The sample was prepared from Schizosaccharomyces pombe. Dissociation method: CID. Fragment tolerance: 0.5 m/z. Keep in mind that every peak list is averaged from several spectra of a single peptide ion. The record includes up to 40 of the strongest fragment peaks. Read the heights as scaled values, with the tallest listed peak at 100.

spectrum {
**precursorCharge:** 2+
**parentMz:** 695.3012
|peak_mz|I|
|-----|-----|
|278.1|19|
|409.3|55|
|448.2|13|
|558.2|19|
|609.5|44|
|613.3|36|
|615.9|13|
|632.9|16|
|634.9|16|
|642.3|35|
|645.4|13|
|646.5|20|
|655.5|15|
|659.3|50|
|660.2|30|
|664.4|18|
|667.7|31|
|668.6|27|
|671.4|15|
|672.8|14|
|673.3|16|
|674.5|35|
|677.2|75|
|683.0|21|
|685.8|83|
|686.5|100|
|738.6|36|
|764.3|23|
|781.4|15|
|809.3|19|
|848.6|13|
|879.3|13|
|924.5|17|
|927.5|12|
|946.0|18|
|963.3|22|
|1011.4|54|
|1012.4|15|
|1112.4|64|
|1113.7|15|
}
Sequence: NYTSDAESISM[+15.9949]R
ID confidence: 0.99
Mods: oxidation on M11
Formula: C55H88N16O24S
Monoisotopic mass: 1388.5878 Da
Backbone bonds with an ion: 7 of 11
Organism: Schizosaccharomyces pombe
Residues the ladder does not order: N1-Y2, S8-I9, S10-R12
Fragment annotation: [(409.3, "y3 +SM[+15.9949]R"), (609.5, "y5 +SI"), (738.6, "y6 +E"), (809.3, "y7 +A"), (924.5, "y8 +D"), (1011.4, "y9 +S"), (1112.4, "y10 +T"), (278.1, "b2 +NY"), (781.4, "b7"), (448.2, "b4-H2O"), (764.3, "b7-NH3"), (963.3, "b9-H2O"), (686.5, "prec-H2O²⁺"), (1012.4, "y9 isotope")]